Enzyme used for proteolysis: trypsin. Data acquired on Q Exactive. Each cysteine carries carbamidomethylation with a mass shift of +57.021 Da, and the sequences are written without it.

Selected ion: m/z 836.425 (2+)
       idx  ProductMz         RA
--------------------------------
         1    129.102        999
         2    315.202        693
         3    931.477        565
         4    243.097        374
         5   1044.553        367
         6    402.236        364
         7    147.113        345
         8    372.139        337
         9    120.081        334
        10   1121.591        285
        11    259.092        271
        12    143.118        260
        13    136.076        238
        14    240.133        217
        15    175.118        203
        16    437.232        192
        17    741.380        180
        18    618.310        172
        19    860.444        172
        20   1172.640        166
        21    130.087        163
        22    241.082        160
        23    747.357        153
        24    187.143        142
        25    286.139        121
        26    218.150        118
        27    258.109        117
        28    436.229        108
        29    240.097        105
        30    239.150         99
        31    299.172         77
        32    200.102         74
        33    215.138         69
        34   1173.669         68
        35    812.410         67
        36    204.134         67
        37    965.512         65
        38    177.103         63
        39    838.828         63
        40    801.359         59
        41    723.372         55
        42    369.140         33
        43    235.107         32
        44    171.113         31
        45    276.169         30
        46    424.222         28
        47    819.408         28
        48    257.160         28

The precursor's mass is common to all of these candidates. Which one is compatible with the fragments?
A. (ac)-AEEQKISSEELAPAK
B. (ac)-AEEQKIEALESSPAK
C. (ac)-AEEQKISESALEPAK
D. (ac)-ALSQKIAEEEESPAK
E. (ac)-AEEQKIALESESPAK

E
In terms of matched b and y ions, the counts are 9 for A, 11 for B, 9 for C, 5 for D and 14 for E.

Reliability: high
Matched peaks:
147.113 → y1
218.150 → y2
315.202 → y3
402.236 → y4
618.310 → y6
747.357 → y7
860.444 → y8
931.477 → y9
1044.553 → y10
1172.640 → y11
243.097 → b2
372.139 → b3
741.380 → b6
812.410 → b7
129.102 → y1-H2O
130.087 → y1-NH3
723.372 → b6-H2O
240.097 → EQ-H2O internal
241.082 → EE-H2O internal
257.160 → QK internal
258.109 → EQ internal
259.092 → EE internal